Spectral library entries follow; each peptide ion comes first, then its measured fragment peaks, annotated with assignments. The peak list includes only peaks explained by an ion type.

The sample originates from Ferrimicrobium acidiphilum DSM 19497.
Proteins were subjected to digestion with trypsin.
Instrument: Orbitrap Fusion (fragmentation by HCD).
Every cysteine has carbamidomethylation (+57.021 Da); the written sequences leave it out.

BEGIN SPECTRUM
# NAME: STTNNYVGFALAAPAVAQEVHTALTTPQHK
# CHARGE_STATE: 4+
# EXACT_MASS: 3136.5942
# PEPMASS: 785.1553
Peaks
[169.097]=2 "int. AP"
[509.283]=5 "y4+"
[609.996]=22 "y17+++"
[633.677]=4 "y18+++"
[681.285]=2 "b6+"
[711.380]=3 "y6+"
[780.353]=2 "b7+"
[780.912]=7 "y14++"
[824.461]=2 "y7+"
[830.446]=7 "y15++"
[837.379]=2 "b8+"
[865.965]=5 "y16++"
[895.501]=3 "y8+"
[905.485]=7 "y17-H2O++"
[914.491]=100 "y17++"
[950.009]=21 "y18++"
[984.447]=5 "b9+"
[985.526]=22 "y19++"
[996.549]=3 "y9+"
[1037.472]=5 "b10-H2O+"
[1038.459]=7 "b10-NH3+"
[1042.068]=6 "y20++"
[1055.481]=17 "b10+"
[1077.586]=3 "y21++"
[1133.599]=5 "y10+"
[1168.562]=3 "b11+"
[1179.627]=3 "y23++"
[1232.681]=2 "y11+"
[1310.641]=2 "b13+"
END SPECTRUM
Match confidence: secure, 99%

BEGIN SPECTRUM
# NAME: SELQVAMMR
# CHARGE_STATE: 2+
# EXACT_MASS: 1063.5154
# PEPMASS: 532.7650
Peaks
[175.119]=6 "y1+"
[189.087]=32 "a2+"
[199.071]=1 "b2-H2O+"
[200.139]=2 "int. QV-CO"
[217.082]=69 "b2+"
[228.135]=2 "int. QV"
[242.150]=28 "int. LQ"
[289.133]=2 "y2-NH3+"
[306.160]=9 "y2+"
[312.156]=2 "b3-H2O+"
[330.167]=17 "b3+"
[341.219]=4 "int. LQV"
[368.187]=3 "y6++"
[416.215]=5 "y7-NH3++"
[424.728]=12 "y7++"
[430.229]=1 "a4+"
[437.201]=17 "y3+"
[440.215]=3 "b4-H2O+"
[458.225]=11 "b4+"
[508.238]=75 "y4+"
[539.283]=2 "b5-H2O+"
[540.269]=2 "b5-NH3+"
[557.294]=5 "b5+"
[607.307]=100 "y5+"
[628.331]=2 "b6+"
[718.339]=14 "y6-NH3+"
[735.365]=83 "y6+"
[831.423]=5 "y7-NH3+"
[848.448]=62 "y7+"
[959.482]=2 "y8-H2O+"
END SPECTRUM
Match confidence: secure, 99%

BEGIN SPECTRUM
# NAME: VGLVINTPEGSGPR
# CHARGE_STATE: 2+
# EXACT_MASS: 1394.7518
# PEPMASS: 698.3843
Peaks
[157.098]=4 "b2+"
[185.165]=7 "int. LV-CO"
[213.161]=5 "int. LV"
[270.182]=49 "b3+"
[329.184]=2 "int. INT"
[341.256]=18 "a4+"
[369.250]=23 "b4+"
[383.266]=11 "int. GLVI"
[448.718]=3 "y9-H2O++"
[454.339]=4 "a5+"
[473.248]=8 "y5+"
[482.336]=5 "b5+"
[505.253]=4 "y10-H2O++"
[554.792]=2 "y11-H2O++"
[579.357]=3 "b6-NH3+"
[602.296]=2 "y6+"
[689.378]=4 "precursor-H2O++"
[689.882]=5 "precursor-H2O++ M+1"
[800.391]=31 "y8+"
[896.425]=9 "y9-H2O+"
[897.411]=10 "y9-NH3+"
[914.433]=100 "y9+"
[1009.511]=6 "y10-H2O+"
[1010.495]=10 "y10-NH3+"
[1027.518]=95 "y10+"
[1126.582]=19 "y11+"
END SPECTRUM
Match confidence: secure, 99%